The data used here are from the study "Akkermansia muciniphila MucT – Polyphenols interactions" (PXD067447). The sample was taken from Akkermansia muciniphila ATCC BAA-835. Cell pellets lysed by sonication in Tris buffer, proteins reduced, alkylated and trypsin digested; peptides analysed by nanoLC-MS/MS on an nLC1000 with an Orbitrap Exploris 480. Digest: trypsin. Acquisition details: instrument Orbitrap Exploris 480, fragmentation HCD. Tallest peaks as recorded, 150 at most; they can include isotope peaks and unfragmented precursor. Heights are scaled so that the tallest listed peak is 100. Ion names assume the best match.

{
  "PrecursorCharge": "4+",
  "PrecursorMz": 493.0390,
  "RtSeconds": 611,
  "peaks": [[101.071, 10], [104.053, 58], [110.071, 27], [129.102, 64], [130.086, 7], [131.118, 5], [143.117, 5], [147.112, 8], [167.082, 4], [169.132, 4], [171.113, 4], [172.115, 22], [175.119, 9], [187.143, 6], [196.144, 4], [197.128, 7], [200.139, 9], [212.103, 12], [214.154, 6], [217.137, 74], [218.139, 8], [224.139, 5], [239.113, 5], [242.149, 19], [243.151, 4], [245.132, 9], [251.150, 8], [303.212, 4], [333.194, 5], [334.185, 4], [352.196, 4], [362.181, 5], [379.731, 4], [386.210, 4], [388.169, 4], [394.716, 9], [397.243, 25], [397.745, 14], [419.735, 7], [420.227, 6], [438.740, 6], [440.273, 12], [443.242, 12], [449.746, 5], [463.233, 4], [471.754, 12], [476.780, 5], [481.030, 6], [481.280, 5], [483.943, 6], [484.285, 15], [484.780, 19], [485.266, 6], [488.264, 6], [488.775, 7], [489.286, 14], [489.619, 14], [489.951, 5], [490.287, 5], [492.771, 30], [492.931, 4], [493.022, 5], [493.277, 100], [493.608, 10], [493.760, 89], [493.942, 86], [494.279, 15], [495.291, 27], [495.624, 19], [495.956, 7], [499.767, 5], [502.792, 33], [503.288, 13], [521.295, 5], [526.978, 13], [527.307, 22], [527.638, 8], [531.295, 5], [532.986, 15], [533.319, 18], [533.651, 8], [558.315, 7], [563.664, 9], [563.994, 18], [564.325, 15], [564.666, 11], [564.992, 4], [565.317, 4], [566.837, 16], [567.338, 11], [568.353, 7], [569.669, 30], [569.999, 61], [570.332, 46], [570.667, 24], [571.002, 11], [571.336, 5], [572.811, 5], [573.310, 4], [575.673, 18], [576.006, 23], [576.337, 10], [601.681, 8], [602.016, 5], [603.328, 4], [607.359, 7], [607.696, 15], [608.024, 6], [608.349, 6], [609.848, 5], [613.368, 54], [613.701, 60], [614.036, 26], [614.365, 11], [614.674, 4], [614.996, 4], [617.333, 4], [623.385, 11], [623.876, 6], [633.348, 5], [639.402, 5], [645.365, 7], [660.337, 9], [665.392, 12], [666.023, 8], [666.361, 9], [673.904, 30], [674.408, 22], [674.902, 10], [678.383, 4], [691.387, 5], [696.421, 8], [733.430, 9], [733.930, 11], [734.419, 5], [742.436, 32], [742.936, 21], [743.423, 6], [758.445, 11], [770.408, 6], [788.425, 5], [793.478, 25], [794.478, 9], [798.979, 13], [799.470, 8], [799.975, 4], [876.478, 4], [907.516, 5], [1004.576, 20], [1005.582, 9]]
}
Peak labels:
y1 +K: 147.112
y2 +R: 303.212
y3 +H: 440.273
y5 +AK: 639.402
y6 +G: 696.421
y7 +P: 793.478
y7++: 397.243
y8 +N: 907.516
y9 +P: 1004.576
y9++: 502.792
y10++ +K: 566.837
y11++ +I: 623.385
y12++ +T: 673.904
y13++ +H: 742.436
y13+++: 495.291
y14++ +L: 798.979
y14+++: 532.986
y15+++ +Q: 575.673
y16+++ +L: 613.368
b2 +ML: 245.132
b16+++: 608.349
y1-H2O: 129.102
y1-NH3: 130.086
y12-NH3++: 665.392
y13-H2O++: 733.430
a2: 217.137
internal AK: 200.139
internal PN: 212.103
internal LQ-CO: 214.154
internal HT: 239.113
internal LQ: 242.149
internal LH: 251.150
internal LHT-H2O: 334.185
internal LHT: 352.196
immonium Q: 101.071
immonium M: 104.053
immonium H: 110.071
a2 13C: 218.139
internal LQ 13C: 243.151
y7++ 13C: 397.745
y13+++ 13C: 495.624
y13+++ 13C2: 495.956
y9++ 13C: 503.288
y14+++ 13C: 533.319
y14+++ 13C2: 533.651
y10++ 13C: 567.338
y15+++ 13C: 576.006
y15+++ 13C2: 576.337
y16+++ 13C: 613.701
y16+++ 13C2: 614.036
y16+++ 13C3: 614.365
y12++ 13C: 674.408
y13-H2O++ 13C: 733.930
y13++ 13C: 742.936
y7 13C: 794.478
y9 13C: 1005.582
Candidate: MLQLHTIKPNPGAKHRK, confident, 99%
Modified residues: none | Formula: C87H149N29O21S | Matched intensity: 48% | Bond coverage: 15 of 16 | Source protein: Large ribosomal subunit protein uL15 (rplO, B2UQM8) | Taxon: Akkermansia muciniphila | Order taken from the database: A13-K14